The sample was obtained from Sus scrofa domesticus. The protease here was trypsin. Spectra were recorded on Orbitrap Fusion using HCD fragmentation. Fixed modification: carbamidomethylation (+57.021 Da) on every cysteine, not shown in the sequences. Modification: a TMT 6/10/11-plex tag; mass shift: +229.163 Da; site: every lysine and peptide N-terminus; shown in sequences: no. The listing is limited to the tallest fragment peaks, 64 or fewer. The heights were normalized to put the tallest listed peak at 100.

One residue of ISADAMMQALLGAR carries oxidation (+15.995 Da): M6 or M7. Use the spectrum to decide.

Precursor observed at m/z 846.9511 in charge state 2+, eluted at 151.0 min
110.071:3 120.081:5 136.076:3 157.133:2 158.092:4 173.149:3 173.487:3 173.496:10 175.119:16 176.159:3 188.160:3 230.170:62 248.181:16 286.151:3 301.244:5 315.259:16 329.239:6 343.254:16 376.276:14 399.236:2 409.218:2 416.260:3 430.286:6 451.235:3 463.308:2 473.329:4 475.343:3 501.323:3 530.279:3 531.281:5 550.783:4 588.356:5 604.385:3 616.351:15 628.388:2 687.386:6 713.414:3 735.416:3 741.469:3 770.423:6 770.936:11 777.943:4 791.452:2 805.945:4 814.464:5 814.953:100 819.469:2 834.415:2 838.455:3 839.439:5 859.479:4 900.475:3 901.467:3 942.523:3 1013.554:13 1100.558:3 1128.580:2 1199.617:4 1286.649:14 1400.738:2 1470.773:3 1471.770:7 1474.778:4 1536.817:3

The site is M6, that is, ISADAM[Oxidation]MQALLGAR. The site that agrees with b6 at 834.415 and y8 at 859.479 is M6 and not M7.

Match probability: 98%
Ions assigned: parent-CH4SO++ at 814.953; tag ion at 230.170; b1 at 343.254; a1 at 315.259; y1 at 175.119; b4 at 616.351; y13-CH4SO at 1286.649; y10-CH4SO at 1013.554; b2 at 430.286; b6-CH4SO at 770.423; b5 at 687.386; a4 at 588.356; a3 at 473.329; y1-NH3 at 158.092; y8 at 859.479; y12-CH4SO at 1199.617; b7-CH4SO at 901.467; b3 at 501.323; y3-NH3 at 286.151; y4 at 416.260; b9-CH4SO at 1100.558; y9-CH4SO at 942.523; y4-NH3 at 399.236; y11-CH4SO at 1128.580; b6 at 834.415